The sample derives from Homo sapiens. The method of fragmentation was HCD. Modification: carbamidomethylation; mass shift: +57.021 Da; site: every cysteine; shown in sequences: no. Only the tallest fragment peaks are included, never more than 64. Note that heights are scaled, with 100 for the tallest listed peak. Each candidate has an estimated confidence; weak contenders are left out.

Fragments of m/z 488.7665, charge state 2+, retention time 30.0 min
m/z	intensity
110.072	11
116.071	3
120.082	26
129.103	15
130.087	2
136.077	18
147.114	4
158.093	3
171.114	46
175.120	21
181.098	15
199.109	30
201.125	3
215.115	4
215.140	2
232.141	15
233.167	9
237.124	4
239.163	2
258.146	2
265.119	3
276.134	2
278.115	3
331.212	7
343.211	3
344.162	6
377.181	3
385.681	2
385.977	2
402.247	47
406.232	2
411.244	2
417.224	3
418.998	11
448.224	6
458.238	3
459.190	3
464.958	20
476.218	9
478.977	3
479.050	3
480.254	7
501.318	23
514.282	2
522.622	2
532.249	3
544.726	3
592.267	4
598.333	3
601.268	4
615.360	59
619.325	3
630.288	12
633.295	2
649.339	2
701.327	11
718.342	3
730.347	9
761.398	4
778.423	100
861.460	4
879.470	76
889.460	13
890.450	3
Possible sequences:
1) PTYNVAVGR	99%
Modifications: none
Bond coverage: 8 of 8
From protein: Profilin-2 (PFN2, P35080)
Location: 97-105
Organism: Homo sapiens
Precursor neutral mass: 975.518 Da
Peak identities: 136.077 is immonium Y; 158.093 is y1-NH3; 171.114 is a2; 175.120 is y1; 181.098 is b2-H2O; 199.109 is b2; 215.115 is y2-NH3; 232.141 is y2; 237.124 is internal TY-CO; 265.119 is internal TY; 278.115 is internal YN; 331.212 is y3; 344.162 is b3-H2O; 377.181 is internal YNV; 402.247 is y4; 448.224 is a4; 459.190 is b4-NH3; 476.218 is b4; 480.254 is p-NH3++; 501.318 is y5; 598.333 is y6-NH3; 615.360 is y6; 761.398 is y7-NH3; 778.423 is y7; 861.460 is y8-H2O; 879.470 is y8